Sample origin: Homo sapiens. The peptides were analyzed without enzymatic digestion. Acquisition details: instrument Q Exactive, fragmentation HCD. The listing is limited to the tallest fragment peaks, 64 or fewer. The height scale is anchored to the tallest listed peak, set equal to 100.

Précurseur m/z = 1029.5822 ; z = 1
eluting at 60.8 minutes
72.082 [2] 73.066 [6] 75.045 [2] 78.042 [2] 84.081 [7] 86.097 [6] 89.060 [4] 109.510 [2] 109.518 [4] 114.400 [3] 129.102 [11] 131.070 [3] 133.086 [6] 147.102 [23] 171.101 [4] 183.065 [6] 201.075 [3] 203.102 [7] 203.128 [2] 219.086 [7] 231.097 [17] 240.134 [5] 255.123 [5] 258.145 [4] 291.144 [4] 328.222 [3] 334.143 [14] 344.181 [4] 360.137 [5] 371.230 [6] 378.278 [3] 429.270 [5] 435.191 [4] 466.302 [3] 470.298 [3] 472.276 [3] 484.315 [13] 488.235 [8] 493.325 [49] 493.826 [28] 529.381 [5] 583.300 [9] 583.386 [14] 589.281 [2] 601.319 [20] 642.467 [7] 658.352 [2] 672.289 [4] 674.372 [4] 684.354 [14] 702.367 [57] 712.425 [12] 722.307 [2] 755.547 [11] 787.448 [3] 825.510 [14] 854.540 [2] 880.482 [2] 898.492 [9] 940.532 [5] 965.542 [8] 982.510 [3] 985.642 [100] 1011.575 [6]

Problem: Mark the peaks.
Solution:
328.222	y3
429.270	y4
231.097	b2
360.137	b3
488.235	b4
601.319	b5
702.367	b6
898.492	b8
684.354	b6-H2O
880.482	b8-H2O
203.102	a2
674.372	a6
1011.575	precursor-H2O
371.230	internal-EKL
472.276	internal-EKLT
72.082	imm V
84.081	imm K-NH3
86.097	imm L/I

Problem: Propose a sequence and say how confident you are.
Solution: {"TEEKLTPVL": "high, 99%"}

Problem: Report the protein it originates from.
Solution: Dynactin subunit 2 (DCTN2, Q13561), residues 129 to 137.